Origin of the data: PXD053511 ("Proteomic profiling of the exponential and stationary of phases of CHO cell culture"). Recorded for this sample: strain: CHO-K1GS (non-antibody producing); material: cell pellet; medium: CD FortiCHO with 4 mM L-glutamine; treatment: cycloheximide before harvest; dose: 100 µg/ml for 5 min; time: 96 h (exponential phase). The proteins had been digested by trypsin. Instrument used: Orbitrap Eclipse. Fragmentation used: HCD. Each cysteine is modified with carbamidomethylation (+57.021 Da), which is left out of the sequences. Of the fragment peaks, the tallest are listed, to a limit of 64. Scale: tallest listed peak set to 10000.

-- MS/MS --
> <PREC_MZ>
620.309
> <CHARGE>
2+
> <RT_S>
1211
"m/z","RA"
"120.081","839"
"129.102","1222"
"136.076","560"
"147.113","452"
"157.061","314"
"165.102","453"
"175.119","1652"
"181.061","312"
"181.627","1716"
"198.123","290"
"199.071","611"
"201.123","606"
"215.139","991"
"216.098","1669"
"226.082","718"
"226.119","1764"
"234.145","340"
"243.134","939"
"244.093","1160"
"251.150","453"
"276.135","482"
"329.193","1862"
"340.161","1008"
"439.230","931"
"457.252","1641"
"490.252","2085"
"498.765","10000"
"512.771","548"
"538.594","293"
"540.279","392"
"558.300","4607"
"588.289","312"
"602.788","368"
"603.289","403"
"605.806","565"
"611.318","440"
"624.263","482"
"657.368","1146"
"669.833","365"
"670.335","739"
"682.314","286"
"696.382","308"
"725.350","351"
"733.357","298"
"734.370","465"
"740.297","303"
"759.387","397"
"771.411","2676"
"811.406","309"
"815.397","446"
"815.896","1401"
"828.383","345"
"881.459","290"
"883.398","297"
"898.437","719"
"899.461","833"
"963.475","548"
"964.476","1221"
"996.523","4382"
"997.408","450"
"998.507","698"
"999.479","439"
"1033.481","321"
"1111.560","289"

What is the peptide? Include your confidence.
NEPQNVTGAPGR
How sure: 0.99

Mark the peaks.
175.119 y_1; 198.123 internal PQ-CO; 201.123 internal VT; 216.098 a_2; 226.082 b_2-H2O; 226.119 internal PQ; 244.093 b_2; 329.193 y_3; 340.161 internal PQN; 439.230 internal PQNV; 457.252 y_5; 490.252 y_10-NH3(2+); 498.765 y_10(2+); 540.279 internal PQNVT; 558.300 y_6; 657.368 y_7; 682.314 b_6; 771.411 y_8; 881.459 y_9-H2O; 899.461 y_9; 996.523 y_10

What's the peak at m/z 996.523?
m/z 996.523 represents y_10, namely the last 10 residues (PQNVTGAPGR), charge 1+.

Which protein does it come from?
small monomeric GTPase (Rab5c, G3HLW5), residues 185 to 196.

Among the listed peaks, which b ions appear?
b2 and b6.